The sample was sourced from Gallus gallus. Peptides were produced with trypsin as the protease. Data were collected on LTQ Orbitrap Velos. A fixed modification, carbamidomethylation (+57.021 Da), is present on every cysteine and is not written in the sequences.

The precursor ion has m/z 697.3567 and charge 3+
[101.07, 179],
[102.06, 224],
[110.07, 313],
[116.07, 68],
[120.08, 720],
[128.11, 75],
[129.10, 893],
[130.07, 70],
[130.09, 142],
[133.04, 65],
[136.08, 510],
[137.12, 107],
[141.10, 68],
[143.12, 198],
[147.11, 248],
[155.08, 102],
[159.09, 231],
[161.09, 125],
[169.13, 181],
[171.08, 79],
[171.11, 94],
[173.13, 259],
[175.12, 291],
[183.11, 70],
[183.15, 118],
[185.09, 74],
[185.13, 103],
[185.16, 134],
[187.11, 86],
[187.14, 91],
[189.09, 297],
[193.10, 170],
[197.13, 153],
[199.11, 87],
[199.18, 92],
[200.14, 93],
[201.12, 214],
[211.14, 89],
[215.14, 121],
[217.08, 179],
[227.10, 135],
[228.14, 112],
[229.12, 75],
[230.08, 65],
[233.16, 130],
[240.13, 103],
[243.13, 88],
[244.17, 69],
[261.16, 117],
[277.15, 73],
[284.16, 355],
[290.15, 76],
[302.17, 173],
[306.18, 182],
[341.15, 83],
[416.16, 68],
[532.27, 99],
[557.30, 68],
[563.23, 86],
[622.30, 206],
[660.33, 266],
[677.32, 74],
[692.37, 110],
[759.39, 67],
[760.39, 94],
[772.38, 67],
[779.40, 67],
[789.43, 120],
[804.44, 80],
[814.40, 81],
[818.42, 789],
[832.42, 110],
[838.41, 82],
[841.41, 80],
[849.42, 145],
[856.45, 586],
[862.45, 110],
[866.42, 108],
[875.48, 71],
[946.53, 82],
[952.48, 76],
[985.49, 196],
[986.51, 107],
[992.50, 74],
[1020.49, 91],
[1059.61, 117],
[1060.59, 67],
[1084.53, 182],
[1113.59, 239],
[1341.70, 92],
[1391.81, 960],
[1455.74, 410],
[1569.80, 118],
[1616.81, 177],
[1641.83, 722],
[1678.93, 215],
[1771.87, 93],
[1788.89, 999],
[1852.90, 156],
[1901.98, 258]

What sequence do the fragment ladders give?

The precursor sits at m/z 697.3567 with charge 3+, so the neutral mass is 2089.048 Da.

y ladder, starting at 19.018 for water plus a proton, read from the C-terminus:
y1 175.12: +156.10 = R
y2 290.15: +115.03 = D
y4 532.27: +242.12 = possibly E + L/I, or K + N, or N + Q
y5 660.33: +128.06 = Q
y6 759.39: +99.06 = V
y7 856.45: +97.06 = P
y8 985.49: +129.04 = E
y9 1113.59: +128.10 = K
y11 1341.70: +228.11 = possibly D + L/I, or E + V, or M + P
y12 1455.74: +114.04 = N
y13 1641.83: +186.09 = W
y14 1788.89: +147.06 = F
y15 1901.98: +113.09 = L/I
Remainder from the last y ion to MH+: 188.08 = possibly G + M, or S + T

b series from the N-terminal end, starting value H+ (1.007):
b2 189.09: +188.08 = possibly S + T
b3 302.17: +113.08 = L/I

That gives {188.08}LFWN{228.11}KEPVQ{242.12}DR; these steps do not settle the rest. L is written for L/I.

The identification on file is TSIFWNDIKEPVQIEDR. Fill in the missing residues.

Gap 188.08 -> TS (188.080)
Gap 228.11 -> DI (228.111)
Gap 242.12 -> IE (242.127)
Peptide mass: 2089.048 Da (calculated).

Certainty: confident, 99%
Assigned peaks:
| m/z | ion |
|---|---|
| 101.07 | immonium Q |
| 102.06 | immonium E |
| 120.08 | immonium F |
| 159.09 | immonium W |
| 161.09 | a2+ |
| 171.08 | b2-H2O+ |
| 175.12 | y1+ |
| 189.09 | b2+ |
| 284.16 | b3-H2O+ |
| 290.15 | y2+ |
| 302.17 | b3+ |
| 416.16 | int. WND |
| 532.27 | y4+ |
| 557.30 | y9++ |
| 563.23 | int. FWND |
| 660.33 | y5+ |
| 759.39 | y6+ |
| 856.45 | y7+ |
| 985.49 | y8+ |
| 1113.59 | y9+ |
| 1341.70 | y11+ |
| 1455.74 | y12+ |
| 1641.83 | y13+ |
| 1771.87 | y14-NH3+ |
| 1788.89 | y14+ |
| 1901.98 | y15+ |